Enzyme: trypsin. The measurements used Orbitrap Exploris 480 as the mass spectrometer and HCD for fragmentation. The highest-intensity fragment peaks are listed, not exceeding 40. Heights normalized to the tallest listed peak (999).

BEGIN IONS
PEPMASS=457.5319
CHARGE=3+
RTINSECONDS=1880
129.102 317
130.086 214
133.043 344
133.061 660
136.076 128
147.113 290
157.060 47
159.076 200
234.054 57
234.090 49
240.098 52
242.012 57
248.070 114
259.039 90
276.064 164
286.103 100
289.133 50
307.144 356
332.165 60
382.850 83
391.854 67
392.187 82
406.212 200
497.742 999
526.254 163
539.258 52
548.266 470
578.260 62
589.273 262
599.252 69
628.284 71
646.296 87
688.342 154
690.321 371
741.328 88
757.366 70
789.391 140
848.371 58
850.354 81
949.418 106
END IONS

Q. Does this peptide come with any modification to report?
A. Yes, carbamidomethylation on C2 and carbamidomethylation on C10.

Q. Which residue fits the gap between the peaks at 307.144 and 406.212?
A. The two peaks differ by 99.068; this matches valine (V), residue mass 99.068.

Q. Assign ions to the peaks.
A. 147.113 is y1 +K, 307.144 is y2 +C[Carbamidomethyl], 406.212 is y3 +V, 578.260 is y5 +GD, 741.328 is y6 +Y, 497.742 is y8++ +PR, 332.165 is y8+++, 548.266 is y9++ +T, 628.284 is y10++ +C[Carbamidomethyl], 276.064 is b2 +DC[Carbamidomethyl], 850.354 is b7, 129.102 is y1-H2O, 130.086 is y1-NH3, 289.133 is y2-H2O, 539.258 is y9-H2O++, 248.070 is a2, 589.273 is int. PRYGD, 688.342 is int. PRYGDV, 133.043 is imm. C(cam), 136.076 is imm. Y

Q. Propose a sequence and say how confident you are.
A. {"DC[Carbamidomethyl]TPRYGDVC[Carbamidomethyl]K": "99%"}